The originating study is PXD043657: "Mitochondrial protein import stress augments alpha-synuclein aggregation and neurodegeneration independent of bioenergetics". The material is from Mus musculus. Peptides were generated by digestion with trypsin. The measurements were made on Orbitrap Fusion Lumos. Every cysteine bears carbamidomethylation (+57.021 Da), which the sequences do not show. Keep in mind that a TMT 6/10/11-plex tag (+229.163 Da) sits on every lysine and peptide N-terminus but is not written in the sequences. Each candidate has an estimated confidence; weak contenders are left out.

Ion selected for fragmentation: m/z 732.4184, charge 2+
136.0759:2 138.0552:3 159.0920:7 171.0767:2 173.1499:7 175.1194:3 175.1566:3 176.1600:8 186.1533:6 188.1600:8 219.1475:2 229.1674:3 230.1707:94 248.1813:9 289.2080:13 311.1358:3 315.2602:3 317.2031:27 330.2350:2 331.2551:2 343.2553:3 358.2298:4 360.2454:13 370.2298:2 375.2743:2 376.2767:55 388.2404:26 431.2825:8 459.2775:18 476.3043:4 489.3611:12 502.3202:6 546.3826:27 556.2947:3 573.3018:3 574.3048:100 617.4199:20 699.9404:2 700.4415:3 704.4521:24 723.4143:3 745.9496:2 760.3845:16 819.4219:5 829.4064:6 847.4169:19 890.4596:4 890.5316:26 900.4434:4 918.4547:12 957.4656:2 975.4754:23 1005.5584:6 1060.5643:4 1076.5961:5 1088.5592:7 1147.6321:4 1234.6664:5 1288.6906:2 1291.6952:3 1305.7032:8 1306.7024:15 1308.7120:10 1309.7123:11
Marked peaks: 376.2767: y1 +K, 489.3611: y2 +I, 546.3826: y3 +G, 617.4199: y4 +A, 704.4521: y5 +S, 890.5316: y6 +W, 1005.5584: y7 +D, 1076.5961: y8 +A, 1147.6321: y9 +A, 317.2031: b1 +S, 388.2404: b2 +A, 459.2775: b3 +A, 574.3048: b4 +D, 760.3845: b5 +W, 847.4169: b6 +S, 918.4547: b7 +A, 975.4754: b8 +G, 1088.5592: b9 +I, 370.2298: b2-H2O, 556.2947: b4-H2O, 829.4064: b6-H2O, 900.4434: b7-H2O, 957.4656: b8-H2O, 289.2080: a1, 360.2454: a2, 431.2825: a3, 819.4219: a6, 890.4596: a7, 1060.5643: a9, 723.4143: prec-H2O++, 159.0920: immonium W, 230.1707: intact tag
Hits: {"SAADWSAGIK": "99%"}
Mods: only the fixed ones
Formula: C60[13C]8H108N14[15N]2O19
Monoisotopic mass: 1462.8186 Da
Mass error: +2.5 ppm
Intensity explained: 80%
Bond coverage: 9 of 9
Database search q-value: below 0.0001
Source protein: Phospholipase D1 (Pld1, Q9Z280)
Organism: Mus musculus
Precursor neutral mass: 1462.822 Da
Order taken from the database: none